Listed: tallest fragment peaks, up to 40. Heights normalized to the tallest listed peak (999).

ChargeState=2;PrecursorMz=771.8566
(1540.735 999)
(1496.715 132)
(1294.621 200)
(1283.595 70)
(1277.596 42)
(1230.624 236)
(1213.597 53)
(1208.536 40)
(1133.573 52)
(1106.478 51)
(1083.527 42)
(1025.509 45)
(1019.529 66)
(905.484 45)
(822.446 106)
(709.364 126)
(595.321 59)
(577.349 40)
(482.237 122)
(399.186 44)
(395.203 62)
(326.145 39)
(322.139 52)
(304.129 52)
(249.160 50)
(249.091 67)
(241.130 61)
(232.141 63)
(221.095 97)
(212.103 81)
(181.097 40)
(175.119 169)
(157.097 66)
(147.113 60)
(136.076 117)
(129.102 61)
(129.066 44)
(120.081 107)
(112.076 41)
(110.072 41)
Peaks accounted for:
m/z 175.12: y(1)
m/z 232.14: y(2)
m/z 395.20: y(3)
m/z 482.24: y(4)
m/z 595.32: y(5)
m/z 709.36: y(6)
m/z 822.45: y(7)
m/z 1083.53: y(9)
m/z 1294.62: y(11)
m/z 249.09: b(2)
m/z 905.48: y(8)-CH4SO
m/z 1019.53: y(9)-CH4SO
m/z 1133.57: y(10)-CH4SO
m/z 1230.62: y(11)-CH4SO
m/z 1277.60: y(11)-NH3
m/z 221.10: a(2)
m/z 326.15: PNN internal
m/z 136.08: Imm-Y
Peptide call: M[+15.9949]TPNNM[+15.9949]LNLSYGR
P(correct): 99%
Other contenders: none
Calculated monoisotopic mass: 1541.6966 Da; Backbone bonds with an ion: 9 of 12; Observed mass: 1541.699 Da; Residues whose order the peaks leave open: M1-T2, P3-N4, N5-M6

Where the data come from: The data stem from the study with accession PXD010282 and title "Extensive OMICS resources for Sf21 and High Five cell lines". Species in the dataset: Spodoptera frugiperda and Trichoplusia ni. The sample: strain: Sf21; material: cells; extract: tryptic peptides, high pH reversed-phase prefractionated; method: MaxQuant Andromeda peak list, HCD FTMS. Enzyme used for proteolysis: trypsin. Fragment m/z values are singly charged equivalents where a charge could be assigned, and as recorded otherwise.